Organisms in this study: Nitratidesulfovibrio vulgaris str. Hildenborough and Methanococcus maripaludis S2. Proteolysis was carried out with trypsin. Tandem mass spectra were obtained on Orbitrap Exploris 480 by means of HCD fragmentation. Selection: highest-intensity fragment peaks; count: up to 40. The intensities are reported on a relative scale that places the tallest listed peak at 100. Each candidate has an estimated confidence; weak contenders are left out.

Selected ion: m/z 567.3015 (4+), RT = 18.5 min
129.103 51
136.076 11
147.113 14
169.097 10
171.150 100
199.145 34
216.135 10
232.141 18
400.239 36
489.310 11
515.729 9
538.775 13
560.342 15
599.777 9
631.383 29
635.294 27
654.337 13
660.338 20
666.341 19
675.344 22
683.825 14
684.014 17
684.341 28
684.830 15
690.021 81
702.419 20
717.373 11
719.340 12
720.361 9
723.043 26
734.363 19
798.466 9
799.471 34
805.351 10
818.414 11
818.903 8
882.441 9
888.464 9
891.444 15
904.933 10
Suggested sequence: VVASKFDTVDKPAAPAAATQLK and a calcium ion in place of two protons (+37.947 Da), position not fixed by the fragments 90%
Source protein: S-layer protein (slp, Q6M088); Position in protein: 320-341; Species: Methanococcus maripaludis; Observed mass: 2265.177 Da
Identified fragments:
129.103 51 y1-H2O
136.076 11 ?
147.113 14 y1
169.097 10 int PA
171.150 100 a2
199.145 34 b2
216.135 10 int SK
232.141 18 ?
400.239 36 y8^2
489.310 11 y4
515.729 9 ?
538.775 13 ?
560.342 15 y5
599.777 9 ?
631.383 29 y6
635.294 27 ?
654.337 13 ?
660.338 20 y13^2
666.341 19 y19^3
675.344 22 ?
683.825 14 ?
684.014 17 ?
684.341 28 ?
684.830 15 ?
690.021 81 y20^3
702.419 20 y7
717.373 11 ?
719.340 12 ?
720.361 9 ?
723.043 26 y21^3
734.363 19 b14^2
798.466 9 ?
799.471 34 y8
805.351 10 ?
818.414 11 b16^2
818.903 8 ?
882.441 9 y17-H2O^2
888.464 9 ?
891.444 15 y17^2
904.933 10 ?